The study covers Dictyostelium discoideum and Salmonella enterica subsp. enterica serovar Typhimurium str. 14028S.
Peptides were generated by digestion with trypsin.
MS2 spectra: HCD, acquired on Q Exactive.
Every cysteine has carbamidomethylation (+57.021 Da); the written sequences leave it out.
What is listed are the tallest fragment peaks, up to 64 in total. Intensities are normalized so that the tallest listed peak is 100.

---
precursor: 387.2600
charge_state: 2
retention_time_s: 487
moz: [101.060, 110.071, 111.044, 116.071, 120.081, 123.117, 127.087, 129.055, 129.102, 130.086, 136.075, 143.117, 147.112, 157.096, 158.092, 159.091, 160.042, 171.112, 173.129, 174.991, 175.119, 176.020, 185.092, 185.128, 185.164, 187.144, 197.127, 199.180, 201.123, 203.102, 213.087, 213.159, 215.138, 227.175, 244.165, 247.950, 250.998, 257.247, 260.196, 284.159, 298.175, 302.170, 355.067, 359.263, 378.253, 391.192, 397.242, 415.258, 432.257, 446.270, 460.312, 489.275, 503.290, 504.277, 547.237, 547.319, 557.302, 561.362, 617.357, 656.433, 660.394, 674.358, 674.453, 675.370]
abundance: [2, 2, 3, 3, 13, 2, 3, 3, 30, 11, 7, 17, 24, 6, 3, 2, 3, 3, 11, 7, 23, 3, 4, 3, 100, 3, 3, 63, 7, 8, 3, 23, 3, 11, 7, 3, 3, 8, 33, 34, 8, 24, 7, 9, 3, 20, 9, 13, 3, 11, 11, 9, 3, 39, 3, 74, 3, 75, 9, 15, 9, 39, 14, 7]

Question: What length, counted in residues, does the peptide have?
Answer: Length: 7 residues.

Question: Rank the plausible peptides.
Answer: VLTTVIK, near certain

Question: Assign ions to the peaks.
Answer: y1 +K (147.112), y2 +I (260.196), y3 +V (359.263), y4 +T (460.312), y5 +T (561.362), y6 +L (674.453), b2 +VL (213.159), b4 +TT (415.258), y1-H2O (129.102), y1-NH3 (130.086), y6-H2O (656.433), b4-H2O (397.242), a2 (185.164), parent-H2O(2+) (378.253), TTV-H2O internal (284.159), TTV internal (302.170)

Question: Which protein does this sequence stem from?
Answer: E3 ubiquitin-protein ligase listerin (rnf160, Q555H8, Dictyostelium discoideum), residues 293 to 299.

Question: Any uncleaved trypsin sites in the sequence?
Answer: None present.